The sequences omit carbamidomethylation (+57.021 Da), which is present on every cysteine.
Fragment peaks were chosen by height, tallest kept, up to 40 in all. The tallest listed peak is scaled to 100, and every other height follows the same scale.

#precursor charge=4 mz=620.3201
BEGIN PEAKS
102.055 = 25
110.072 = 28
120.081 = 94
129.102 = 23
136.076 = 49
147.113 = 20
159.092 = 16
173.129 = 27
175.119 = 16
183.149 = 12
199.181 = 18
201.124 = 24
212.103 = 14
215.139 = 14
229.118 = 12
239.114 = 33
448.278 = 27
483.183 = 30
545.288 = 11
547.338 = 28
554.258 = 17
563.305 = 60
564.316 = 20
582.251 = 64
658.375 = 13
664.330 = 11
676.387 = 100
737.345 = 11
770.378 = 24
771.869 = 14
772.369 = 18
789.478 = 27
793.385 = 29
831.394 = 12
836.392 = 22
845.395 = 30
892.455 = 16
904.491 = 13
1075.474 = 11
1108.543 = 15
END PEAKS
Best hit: THEDVPGPVGHLSFSEILDTSLK
How sure: 90%
Modified residues: none
Chemical formula: C110H172N28O37
Monoisotopic mass: 2477.2438 Da
Error: +3.0 ppm
Source protein: Protein sidekick-2 (SDK2, Q58EX2)
Species: Homo sapiens
Peak annotations:
102.055 imm(E)
110.072 imm(H)
120.081 imm(F)
129.102 y1-H2O
147.113 y1
173.129 int(LS-CO)
201.124 int(LS)
229.118 int(LD)
239.114 b2
448.278 y4
483.183 b4
545.288 y5-H2O
554.258 a5
563.305 y5
582.251 b5
658.375 y6-H2O
676.387 y6
771.869 b15-H2O++
772.369 b15-H2O++ iso1
789.478 y7
836.392 b16-H2O++
845.395 b16++

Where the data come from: Derived from Homo sapiens. Experimental condition: material: prostate tissue, FFPE radical prostatectomy; extract: whole cell protein extract, FASP digest; method: super-SILAC spike-in, SAX fractionation, Q Exactive. The protease here was trypsin. Fragmentation was done with HCD.